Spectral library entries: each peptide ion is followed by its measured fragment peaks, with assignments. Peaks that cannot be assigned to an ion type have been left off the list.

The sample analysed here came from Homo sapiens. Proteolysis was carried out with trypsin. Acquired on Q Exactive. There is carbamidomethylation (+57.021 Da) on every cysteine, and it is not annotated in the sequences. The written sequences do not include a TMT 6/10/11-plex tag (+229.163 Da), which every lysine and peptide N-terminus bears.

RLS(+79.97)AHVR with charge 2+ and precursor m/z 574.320
moz:525.33; rel:100; ion:precursor-98(2+)
moz:175.12; rel:57; ion:y1
moz:230.17; rel:43; ion:tag ion
moz:110.07; rel:42; ion:Imm-H
moz:388.74; rel:15; ion:b5-98(2+)
moz:112.09; rel:14; ion:Imm-R-17
moz:776.47; rel:13; ion:b5-98
moz:386.27; rel:13; ion:b1
moz:664.39; rel:10; ion:y6-98
moz:158.09; rel:7; ion:y1-17
moz:482.28; rel:7; ion:y4
moz:551.30; rel:7; ion:y5-98
moz:438.27; rel:7; ion:b6-98(2+)
moz:568.38; rel:5; ion:b3-98
moz:639.41; rel:5; ion:b4-98
moz:157.11; rel:4; ion:y1-18
moz:274.19; rel:4; ion:y2
moz:411.25; rel:3; ion:y3
How sure: firm, 99%

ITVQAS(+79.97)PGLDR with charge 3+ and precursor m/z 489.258
moz:444.30; rel:100; ion:b2
moz:175.12; rel:48; ion:y1
moz:343.25; rel:48; ion:b1
moz:460.25; rel:47; ion:y4
moz:230.17; rel:39; ion:tag ion
moz:543.37; rel:34; ion:b3
moz:697.36; rel:30; ion:y7-98
moz:426.29; rel:24; ion:b2-18
moz:557.30; rel:23; ion:y5
moz:315.26; rel:21; ion:a1
moz:515.38; rel:14; ion:a3
moz:671.43; rel:13; ion:b4
moz:525.36; rel:12; ion:b3-18
moz:273.12; rel:9; ion:y2-17
moz:155.08; rel:8; ion:int PG
moz:416.31; rel:8; ion:a2
moz:158.09; rel:7; ion:y1-17
moz:403.23; rel:7; ion:y3
moz:279.15; rel:7; ion:y5(2+)
moz:626.32; rel:6; ion:y6-98
moz:290.15; rel:6; ion:y2
moz:112.09; rel:5; ion:Imm-R-17
moz:383.19; rel:4; ion:int PGLD
moz:313.67; rel:4; ion:y6-98(2+)
moz:825.42; rel:3; ion:y8-98
moz:143.12; rel:3; ion:int GL-28
moz:643.43; rel:3; ion:a4
moz:386.20; rel:3; ion:y3-17
moz:443.23; rel:2; ion:y4-17
moz:268.16; rel:2; ion:int PGL
moz:811.49; rel:2; ion:b6-98
moz:286.14; rel:2; ion:int GLD
moz:171.11; rel:2; ion:int GL
moz:540.28; rel:2; ion:y5-17
moz:539.29; rel:2; ion:y5-18
How sure: firm, 99%

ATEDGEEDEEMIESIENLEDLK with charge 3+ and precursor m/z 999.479
moz:489.36; rel:100; ion:y2
moz:1334.53; rel:83; ion:b10
moz:832.39; rel:74; ion:b6
moz:1076.46; rel:69; ion:b8
moz:646.32; rel:64; ion:b4
moz:230.17; rel:58; ion:tag ion
moz:1205.49; rel:55; ion:b9
moz:376.27; rel:48; ion:y1
moz:245.08; rel:48; ion:int ED
moz:961.43; rel:41; ion:b7
moz:604.39; rel:38; ion:y3
moz:1465.58; rel:32; ion:b11
moz:733.42; rel:31; ion:y4
moz:1089.59; rel:27; ion:y7
moz:531.29; rel:26; ion:b3
moz:259.09; rel:25; ion:int EE
moz:960.55; rel:24; ion:y6
moz:374.12; rel:23; ion:int EED
moz:402.25; rel:21; ion:b2
moz:261.09; rel:16; ion:int EM
How sure: firm, 99%

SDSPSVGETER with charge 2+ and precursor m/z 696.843
moz:432.23; rel:100; ion:b2
moz:175.12; rel:98; ion:y1
moz:961.46; rel:93; ion:y9
moz:230.17; rel:78; ion:tag ion
moz:703.35; rel:48; ion:b5
moz:519.26; rel:40; ion:b3
moz:405.21; rel:36; ion:y3
moz:874.43; rel:35; ion:y8
moz:158.09; rel:32; ion:y1-17
moz:317.20; rel:28; ion:b1
moz:802.42; rel:24; ion:b6
moz:685.34; rel:24; ion:b5-18
moz:774.42; rel:21; ion:a6
moz:185.09; rel:18; ion:int SP
moz:675.35; rel:18; ion:a5
moz:859.43; rel:17; ion:b7
moz:988.48; rel:17; ion:b8
moz:491.27; rel:14; ion:a3
moz:187.07; rel:13; ion:int GE
moz:231.10; rel:13; ion:int ET
moz:112.09; rel:13; ion:Imm-R-17
moz:574.25; rel:11; ion:y5-17
moz:690.34; rel:11; ion:y6
moz:167.08; rel:11; ion:int SP-18
moz:777.37; rel:11; ion:y7
moz:960.48; rel:10; ion:a8
moz:388.18; rel:10; ion:y3-17
moz:1076.48; rel:10; ion:y10
moz:287.13; rel:9; ion:y2-17
moz:289.21; rel:9; ion:a1
moz:157.10; rel:8; ion:int VG
moz:470.22; rel:8; ion:int PSVGE
moz:304.16; rel:8; ion:y2
moz:213.09; rel:8; ion:int ET-18
moz:591.27; rel:7; ion:y5
How sure: firm, 99%

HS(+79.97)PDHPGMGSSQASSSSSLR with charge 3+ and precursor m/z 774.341
moz:110.07; rel:100; ion:Imm-H
moz:230.17; rel:88; ion:tag ion
moz:436.25; rel:67; ion:b2-98
moz:648.33; rel:57; ion:b4-98
moz:175.12; rel:53; ion:y1
moz:155.08; rel:49; ion:int PG
moz:794.40; rel:44; ion:y8
moz:1153.54; rel:36; ion:y12
moz:1341.60; rel:34; ion:y14
moz:393.20; rel:29; ion:b5-98(2+)
moz:723.36; rel:27; ion:y7
moz:367.23; rel:26; ion:b1
moz:785.39; rel:25; ion:b5-98
moz:1438.65; rel:24; ion:y15
moz:1284.58; rel:22; ion:y13
moz:922.46; rel:21; ion:y9
moz:636.33; rel:16; ion:y6
moz:1009.49; rel:16; ion:y10
moz:470.23; rel:16; ion:b7-98(2+)
moz:442.19; rel:14; ion:b5(2+)
moz:158.09; rel:14; ion:y1-17
moz:350.14; rel:11; ion:int PDH
moz:534.23; rel:11; ion:b2
moz:1096.52; rel:11; ion:y11
moz:216.10; rel:10; ion:int SQ
moz:490.71; rel:10; ion:b6(2+)
moz:533.30; rel:10; ion:b3-98
moz:1135.53; rel:10; ion:y12-18
moz:779.86; rel:9; ion:y16-17(2+)
moz:715.33; rel:9; ion:b12-98(2+)
moz:286.12; rel:9; ion:int PGM
moz:339.23; rel:9; ion:a1
moz:613.25; rel:9; ion:b9(2+)
moz:112.09; rel:7; ion:Imm-R-17
How sure: firm, 99%